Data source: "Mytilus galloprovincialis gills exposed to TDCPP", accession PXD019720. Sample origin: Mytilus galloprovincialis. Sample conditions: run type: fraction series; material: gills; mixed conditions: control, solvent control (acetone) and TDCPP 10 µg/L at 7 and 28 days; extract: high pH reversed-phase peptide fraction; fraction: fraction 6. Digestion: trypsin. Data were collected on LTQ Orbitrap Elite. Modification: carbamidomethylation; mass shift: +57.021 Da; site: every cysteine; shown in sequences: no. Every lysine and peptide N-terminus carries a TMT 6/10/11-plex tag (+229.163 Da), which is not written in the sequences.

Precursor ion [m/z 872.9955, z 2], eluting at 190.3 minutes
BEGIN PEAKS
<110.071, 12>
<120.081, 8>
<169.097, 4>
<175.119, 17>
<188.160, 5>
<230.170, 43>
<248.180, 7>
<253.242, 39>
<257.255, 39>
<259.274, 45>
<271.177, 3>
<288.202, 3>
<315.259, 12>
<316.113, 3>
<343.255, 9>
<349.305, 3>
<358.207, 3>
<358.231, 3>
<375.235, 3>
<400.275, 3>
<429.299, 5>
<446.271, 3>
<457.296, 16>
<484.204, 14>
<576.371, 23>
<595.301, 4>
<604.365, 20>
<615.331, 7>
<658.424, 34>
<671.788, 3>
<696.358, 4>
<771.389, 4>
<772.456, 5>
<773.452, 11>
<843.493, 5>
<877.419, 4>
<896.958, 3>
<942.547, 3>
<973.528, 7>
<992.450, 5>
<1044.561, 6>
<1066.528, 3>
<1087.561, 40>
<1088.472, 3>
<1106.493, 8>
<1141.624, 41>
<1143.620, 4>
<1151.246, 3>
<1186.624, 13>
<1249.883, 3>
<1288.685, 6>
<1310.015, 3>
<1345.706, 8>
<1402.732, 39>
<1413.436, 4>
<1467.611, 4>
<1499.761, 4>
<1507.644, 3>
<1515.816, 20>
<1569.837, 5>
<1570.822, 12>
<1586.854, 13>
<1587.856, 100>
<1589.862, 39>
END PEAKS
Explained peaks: 175.119 (y1 +R); 288.202 (y2 +I); 375.235 (y3 +S); 446.271 (y4 +A); 658.424 (y6 +VI); 773.452 (y7 +D); 973.528 (y9 +AE); 1044.561 (y10 +A); 1141.624 (y11 +P); 1288.685 (y12 +F); 1345.706 (y13 +G); 1402.732 (y14 +G); 343.255 (b1 +L); 400.275 (b2 +G); 457.296 (b3 +G); 604.365 (b4 +F); 772.456 (b6 +PA); 843.493 (b7 +A); 1087.561 (b9 +ED); 1186.624 (b10 +V); 271.177 (y2-NH3); 358.207 (y3-NH3); 315.259 (a1); 429.299 (a3); 576.371 (a4); 316.113 (int AED); 484.204 (int PAAED); 120.081 (imm. F); 230.170 (intact tag)
Call: LGGFPAAEDVIASIR
Conf.: 99%
Formula: C76[13C]4H130N19[15N]O23
Calculated mass: 1743.9722 Da
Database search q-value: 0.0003
Protein match: Selenoprotein W-related protein (MGAL_10B004059, A0A8B6EGA8)
Position in protein: 44-58
Taxon: Mytilus galloprovincialis
Observed mass: 1743.976 Da
Residues the ladder does not order: none